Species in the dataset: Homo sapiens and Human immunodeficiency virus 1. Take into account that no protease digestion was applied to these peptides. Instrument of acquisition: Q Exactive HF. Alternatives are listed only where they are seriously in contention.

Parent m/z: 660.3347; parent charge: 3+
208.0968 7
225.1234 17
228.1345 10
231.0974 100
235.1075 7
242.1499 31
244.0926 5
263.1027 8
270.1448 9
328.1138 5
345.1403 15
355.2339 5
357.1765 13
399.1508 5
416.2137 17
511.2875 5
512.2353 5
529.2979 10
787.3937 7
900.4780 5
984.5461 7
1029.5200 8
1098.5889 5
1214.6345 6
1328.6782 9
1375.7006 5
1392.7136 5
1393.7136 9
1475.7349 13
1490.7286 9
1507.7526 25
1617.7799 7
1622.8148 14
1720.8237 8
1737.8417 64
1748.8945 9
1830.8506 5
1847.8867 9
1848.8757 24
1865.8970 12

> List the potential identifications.
LQDFFNGKELNKSINPD
Estimated probability: 99%

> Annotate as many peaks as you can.
b2-NH3+ at 225.12, internal LN at 228.13, y2+ at 231.10, internal DF-CO at 235.11, b2+ at 242.15, internal QD at 244.09, internal DF at 263.10, y3-NH3+ at 328.11, y3+ at 345.14, b3+ at 357.18, y7+ at 787.39, y8+ at 900.48, y9+ at 1029.52, y11+ at 1214.63, y12+ at 1328.68, y13+ at 1475.73, y14+ at 1622.81, y15-NH3+ at 1720.82, y15+ at 1737.84, b15+ at 1748.89, y16-H2O+ at 1847.89, y16-NH3+ at 1848.88, y16+ at 1865.90